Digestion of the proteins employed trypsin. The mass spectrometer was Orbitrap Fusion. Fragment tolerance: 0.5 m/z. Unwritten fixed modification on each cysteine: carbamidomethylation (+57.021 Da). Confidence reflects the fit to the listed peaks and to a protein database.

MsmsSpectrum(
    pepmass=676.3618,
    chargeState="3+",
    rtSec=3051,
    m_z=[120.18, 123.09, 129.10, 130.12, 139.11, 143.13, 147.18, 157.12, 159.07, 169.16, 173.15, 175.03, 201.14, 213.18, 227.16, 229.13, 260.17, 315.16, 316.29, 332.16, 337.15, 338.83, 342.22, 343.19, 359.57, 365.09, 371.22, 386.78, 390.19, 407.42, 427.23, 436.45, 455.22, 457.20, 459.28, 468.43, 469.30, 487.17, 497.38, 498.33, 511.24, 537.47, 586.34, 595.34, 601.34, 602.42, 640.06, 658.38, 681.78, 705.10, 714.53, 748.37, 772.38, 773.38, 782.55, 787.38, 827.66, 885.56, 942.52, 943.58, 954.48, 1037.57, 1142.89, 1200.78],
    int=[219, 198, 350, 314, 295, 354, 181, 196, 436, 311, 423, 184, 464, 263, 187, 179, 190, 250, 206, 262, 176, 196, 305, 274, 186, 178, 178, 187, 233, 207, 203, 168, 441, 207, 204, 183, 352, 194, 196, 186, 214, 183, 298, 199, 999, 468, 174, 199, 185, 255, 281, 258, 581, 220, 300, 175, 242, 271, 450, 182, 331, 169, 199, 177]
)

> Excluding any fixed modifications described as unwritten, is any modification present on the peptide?
No, nothing to report.

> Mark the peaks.
147.18 -> y(1), 260.17 -> y(2), 601.34 -> y(5), 714.53 -> y(6), 827.66 -> y(7), 942.52 -> y(8), 586.34 -> b(6), 772.38 -> b(7), 386.78 -> b(7)^2, 885.56 -> b(8), 129.10 -> y(1)-H2O, 371.22 -> y(3)-H2O, 227.16 -> b(2)-NH3, 511.24 -> b(5)-H2O, 954.48 -> b(9)-H2O, 705.10 -> b(13)-H2O^2, 159.07 -> immonium W, 602.42 -> y(5) M+1, 773.38 -> b(7) M+1, 943.58 -> y(8) M+1

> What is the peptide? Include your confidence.
KDGDIGWISIDLIPDEIK [very high]